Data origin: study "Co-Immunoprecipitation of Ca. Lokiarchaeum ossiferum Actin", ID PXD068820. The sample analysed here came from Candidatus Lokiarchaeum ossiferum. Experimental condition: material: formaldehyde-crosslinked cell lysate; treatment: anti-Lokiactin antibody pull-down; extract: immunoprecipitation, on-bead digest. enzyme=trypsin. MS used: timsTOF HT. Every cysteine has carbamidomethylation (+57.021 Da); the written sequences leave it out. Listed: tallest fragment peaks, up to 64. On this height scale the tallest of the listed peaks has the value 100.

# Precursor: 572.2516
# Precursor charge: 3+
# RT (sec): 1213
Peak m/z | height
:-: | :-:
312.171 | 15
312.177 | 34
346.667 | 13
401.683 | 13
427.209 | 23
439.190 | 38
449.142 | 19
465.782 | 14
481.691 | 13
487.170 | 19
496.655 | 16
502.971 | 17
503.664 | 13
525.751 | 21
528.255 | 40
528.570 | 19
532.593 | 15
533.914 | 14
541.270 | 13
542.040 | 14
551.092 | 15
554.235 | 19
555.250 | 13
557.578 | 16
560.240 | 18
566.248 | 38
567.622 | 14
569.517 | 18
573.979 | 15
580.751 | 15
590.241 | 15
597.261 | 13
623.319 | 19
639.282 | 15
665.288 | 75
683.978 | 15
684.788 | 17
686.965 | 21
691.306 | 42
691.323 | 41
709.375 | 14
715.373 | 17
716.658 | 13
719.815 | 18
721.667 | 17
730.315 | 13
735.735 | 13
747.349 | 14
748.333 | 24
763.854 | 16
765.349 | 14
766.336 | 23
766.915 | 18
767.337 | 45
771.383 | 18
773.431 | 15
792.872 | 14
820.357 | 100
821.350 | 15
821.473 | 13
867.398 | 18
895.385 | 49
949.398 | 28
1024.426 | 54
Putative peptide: DRTYETEEYTDHR (0.99)
Mods: none | Monoisotopic mass: 1713.7231 Da | Precursor mass error: +5.8 ppm | Bonds covered: 8 of 12 | Species: Candidatus Lokiarchaeum | Measured neutral mass: 1713.733 Da
Interpreted peaks: y2 (312.18); y6-H2O^2 (401.68); y3 (427.21); b7-H2O^2 (439.19); y4 (528.26); prec-H2O^3 (566.25); y9^2 (590.24); b5 (665.29); y5 (691.32); b6-H2O (748.33); b6 (766.34); y6 (820.36); b7 (895.39); y7 (949.40); b8 (1024.43)